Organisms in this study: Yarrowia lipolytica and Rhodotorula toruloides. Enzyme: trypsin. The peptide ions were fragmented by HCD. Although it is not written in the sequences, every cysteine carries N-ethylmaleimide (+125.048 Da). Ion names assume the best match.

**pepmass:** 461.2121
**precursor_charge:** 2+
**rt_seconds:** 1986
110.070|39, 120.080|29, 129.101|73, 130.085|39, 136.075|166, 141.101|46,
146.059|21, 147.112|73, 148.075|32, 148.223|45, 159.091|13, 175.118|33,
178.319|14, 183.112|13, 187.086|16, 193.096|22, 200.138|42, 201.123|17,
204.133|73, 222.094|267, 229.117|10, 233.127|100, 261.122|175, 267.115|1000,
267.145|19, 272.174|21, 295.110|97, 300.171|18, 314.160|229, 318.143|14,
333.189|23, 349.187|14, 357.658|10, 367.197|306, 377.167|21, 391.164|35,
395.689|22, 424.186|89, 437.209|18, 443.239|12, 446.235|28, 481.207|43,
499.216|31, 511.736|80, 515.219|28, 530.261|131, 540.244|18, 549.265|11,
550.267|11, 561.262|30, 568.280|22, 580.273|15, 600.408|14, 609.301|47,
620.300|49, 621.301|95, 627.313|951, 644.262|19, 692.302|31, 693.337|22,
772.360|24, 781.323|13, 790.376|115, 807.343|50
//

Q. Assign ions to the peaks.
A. 147.112 -> y1+, 204.133 -> y2+, 367.197 -> y3+, 530.261 -> y4+, 627.313 -> y5+, 314.160 -> y5++, 790.376 -> y6+, 395.689 -> y6++, 295.110 -> b2+, 129.101 -> y1-H2O+, 130.085 -> y1-NH3+, 349.187 -> y3-H2O+, 267.115 -> a2+, 233.127 -> int YP-CO, 261.122 -> int YP, 424.186 -> int YPY, 481.207 -> int PYYG, 136.075 -> Y immonium

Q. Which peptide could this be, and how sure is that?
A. MYPYYGK [high]

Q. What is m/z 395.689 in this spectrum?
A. Ion: y6++. m/z: 395.689. Corresponds to the last 6 residues (YPYYGK), charge 2+.

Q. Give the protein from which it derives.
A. proline--tRNA ligase (Rt10032_c03g1373, A0A511KBP8, Rhodotorula toruloides), residues 320 to 326 (shared; other genes: 2).

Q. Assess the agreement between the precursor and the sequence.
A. Since the calculated m/z is 461.2124, the error works out to -0.6 ppm.

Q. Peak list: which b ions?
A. b2.